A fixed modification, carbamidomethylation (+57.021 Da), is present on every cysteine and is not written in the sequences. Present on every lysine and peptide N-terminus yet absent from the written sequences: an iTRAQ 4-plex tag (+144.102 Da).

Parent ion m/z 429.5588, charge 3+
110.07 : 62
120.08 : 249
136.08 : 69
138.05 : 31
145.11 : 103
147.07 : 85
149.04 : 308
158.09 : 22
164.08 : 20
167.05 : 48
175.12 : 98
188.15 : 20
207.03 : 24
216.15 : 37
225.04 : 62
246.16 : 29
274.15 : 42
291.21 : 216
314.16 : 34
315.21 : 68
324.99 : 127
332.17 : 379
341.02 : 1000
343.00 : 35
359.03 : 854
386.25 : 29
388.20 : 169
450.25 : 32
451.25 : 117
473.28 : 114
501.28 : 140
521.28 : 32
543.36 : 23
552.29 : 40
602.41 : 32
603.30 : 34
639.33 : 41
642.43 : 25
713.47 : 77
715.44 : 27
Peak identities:
291.21  y1 +K
451.25  y2 +C
552.29  y3 +T
639.33  y4 +S
450.25  y6 2+ +LF
274.15  b1 +E
388.20  b2 +N
501.28  b3 +L
246.16  a1
473.28  a3
120.08  F immonium
145.11  cleaved tag
Plausible peptides:
* ENLFSTCK, probability 0.99
PTMs: only the fixed ones
Calculated monoisotopic mass: 1285.6580 Da
From protein: A-kinase anchor protein 3 (Akap3, O88987)
Residues: 435-442
Species: Mus musculus
Neutral mass: 1285.655 Da
Order not shown by the fragments: none

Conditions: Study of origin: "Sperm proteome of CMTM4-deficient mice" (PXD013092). The sample was taken from Mus musculus. Sample details: material: sperm; itraq mix: Cmtm4 knockout and wild type. Proteins were proteolysed with trypsin. Instrument used: Q Exactive.